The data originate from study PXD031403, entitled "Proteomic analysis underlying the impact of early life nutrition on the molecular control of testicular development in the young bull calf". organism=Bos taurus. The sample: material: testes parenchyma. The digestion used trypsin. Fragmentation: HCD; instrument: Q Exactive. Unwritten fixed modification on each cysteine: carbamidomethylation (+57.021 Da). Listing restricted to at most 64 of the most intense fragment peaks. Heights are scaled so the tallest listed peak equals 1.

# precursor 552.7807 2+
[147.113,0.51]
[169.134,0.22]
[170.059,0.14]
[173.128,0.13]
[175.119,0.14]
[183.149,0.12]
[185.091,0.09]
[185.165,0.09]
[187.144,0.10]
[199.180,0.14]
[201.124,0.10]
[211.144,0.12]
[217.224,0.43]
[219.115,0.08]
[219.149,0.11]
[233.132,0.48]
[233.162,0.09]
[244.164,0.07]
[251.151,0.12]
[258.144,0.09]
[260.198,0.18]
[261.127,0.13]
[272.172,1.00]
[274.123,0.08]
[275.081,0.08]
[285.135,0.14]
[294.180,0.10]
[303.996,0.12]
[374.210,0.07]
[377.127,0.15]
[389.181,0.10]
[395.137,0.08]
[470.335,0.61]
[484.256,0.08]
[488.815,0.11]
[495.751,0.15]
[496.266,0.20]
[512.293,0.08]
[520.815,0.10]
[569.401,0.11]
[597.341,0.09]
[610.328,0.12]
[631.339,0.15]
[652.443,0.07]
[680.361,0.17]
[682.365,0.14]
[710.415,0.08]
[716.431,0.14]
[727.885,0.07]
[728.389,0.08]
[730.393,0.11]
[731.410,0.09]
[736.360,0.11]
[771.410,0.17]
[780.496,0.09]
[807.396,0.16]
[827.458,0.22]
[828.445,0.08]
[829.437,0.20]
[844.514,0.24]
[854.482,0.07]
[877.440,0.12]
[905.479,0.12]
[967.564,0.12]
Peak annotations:
m/z 175.12: y1 +R
m/z 272.17: y2 +P
m/z 484.26: y4 +PD
m/z 597.34: y5 +L
m/z 710.42: y6 +I
m/z 395.14: b3 +FSC
m/z 377.13: b3-H2O
Likeliest peptide: FSCILPDPR
Confidence in the match: near certain, 99%
Molecular formula: C49H77N13O14S; Backbone bonds with an ion: 5 of 8; Neutral mass: 1103.547 Da; Order not shown by the fragments: F1-C3, P6-D7